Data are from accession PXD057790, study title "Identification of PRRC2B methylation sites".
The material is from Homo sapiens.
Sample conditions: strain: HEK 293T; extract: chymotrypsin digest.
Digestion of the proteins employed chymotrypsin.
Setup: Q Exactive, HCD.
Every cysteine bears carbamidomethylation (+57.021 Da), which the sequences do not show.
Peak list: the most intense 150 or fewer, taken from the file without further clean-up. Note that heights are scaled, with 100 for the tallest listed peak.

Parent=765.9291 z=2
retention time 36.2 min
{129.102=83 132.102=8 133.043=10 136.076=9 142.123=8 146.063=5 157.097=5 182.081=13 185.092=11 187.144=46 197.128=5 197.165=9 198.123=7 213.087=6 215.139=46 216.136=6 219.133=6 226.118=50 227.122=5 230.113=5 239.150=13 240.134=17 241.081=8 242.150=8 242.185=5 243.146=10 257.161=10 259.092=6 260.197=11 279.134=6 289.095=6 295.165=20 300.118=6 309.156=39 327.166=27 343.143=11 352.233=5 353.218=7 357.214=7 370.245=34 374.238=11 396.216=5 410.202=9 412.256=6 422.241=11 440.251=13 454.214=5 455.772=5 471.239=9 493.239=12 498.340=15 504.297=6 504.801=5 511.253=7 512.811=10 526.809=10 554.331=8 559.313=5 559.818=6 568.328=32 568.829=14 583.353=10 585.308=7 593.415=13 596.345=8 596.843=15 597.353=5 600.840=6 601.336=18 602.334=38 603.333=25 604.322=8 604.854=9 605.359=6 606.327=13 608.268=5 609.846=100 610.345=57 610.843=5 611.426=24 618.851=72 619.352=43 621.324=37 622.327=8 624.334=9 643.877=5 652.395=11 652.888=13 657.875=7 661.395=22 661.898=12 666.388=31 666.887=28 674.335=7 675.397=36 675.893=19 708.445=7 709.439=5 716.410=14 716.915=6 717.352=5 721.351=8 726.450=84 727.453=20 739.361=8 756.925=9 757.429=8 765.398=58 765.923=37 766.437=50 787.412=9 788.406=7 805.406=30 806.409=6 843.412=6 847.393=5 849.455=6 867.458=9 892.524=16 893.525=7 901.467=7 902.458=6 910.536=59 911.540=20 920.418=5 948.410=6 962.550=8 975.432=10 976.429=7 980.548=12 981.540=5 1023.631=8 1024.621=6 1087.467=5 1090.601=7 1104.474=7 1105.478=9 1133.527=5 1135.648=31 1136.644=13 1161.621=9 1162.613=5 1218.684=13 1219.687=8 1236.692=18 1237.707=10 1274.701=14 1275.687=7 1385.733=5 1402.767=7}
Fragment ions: immonium Y (136.08), int. PS-CO (157.10), y(1) (182.08), int. PS (185.09), int. PQ-CO (198.12), int. DP (213.09), int. PQ (226.12), int. PQ isotope (227.12), int. QT (230.11), b(2)-H2O (239.15), b(2)-NH3 (240.13), int. QI (242.15), int. IK (242.19), b(2) (257.16), y(2) (295.17), int. DPS (300.12), int. PQT-H2O (309.16), int. PQT (327.17), b(3)-H2O (352.23), b(3)-NH3 (353.22), int. KLD (357.21), b(3) (370.25), y(3) (396.22), int. PSPQ (410.20), b(7)^2 (412.26), int. PQTI (440.25), b(8)^2 (455.77), b(4) (498.34), b(9)^2 (504.30), b(9)^2 isotope (504.80), int. PSPQT (511.25), b(10)-NH3^2 (559.82), b(10)^2 (568.33), b(10)^2 isotope (568.83), b(5)-H2O (593.42), b(11)-H2O^2 (609.85), b(11)-H2O^2 isotope (610.35), b(11)-H2O^2 2nd isotope (610.84), b(5) (611.43), b(11)^2 (618.85), b(11)^2 isotope (619.35), y(5) (621.32), y(5) isotope (622.33), int. PSPQTI (624.33), b(12)-H2O^2 (666.39), b(12)-H2O^2 isotope (666.89), b(12)^2 (675.40), b(12)^2 isotope (675.89), b(6)-H2O (708.45), b(6) (726.45), b(6) isotope (727.45), parent-H2O^2 (756.93), parent-H2O^2 isotope (757.43), y(7) (805.41), y(7) isotope (806.41), b(8)-H2O (892.52), b(8)-H2O isotope (893.53), b(8) (910.54), b(8) isotope (911.54), b(10) (1135.65), b(10) isotope (1136.64), y(10) (1161.62), b(11)-H2O (1218.68), b(11)-H2O isotope (1219.69), b(11) (1236.69), y(11) (1274.70), y(12)-NH3 (1385.73), y(12) (1402.77)
Suggested sequence: KQIKLDPSPQTIY (high)
Chemical formula: C70H115N17O21
Residues the ladder does not order: none
Probably mixed in: ITSKEDLNCQEEEDPMNKL [z=3] - y(1) (132.10), b(2) (215.14), y(2) (260.20), y(3) (374.24), b(5) (559.31), y(5) (602.33), b(6) (674.34), b(8) (901.47)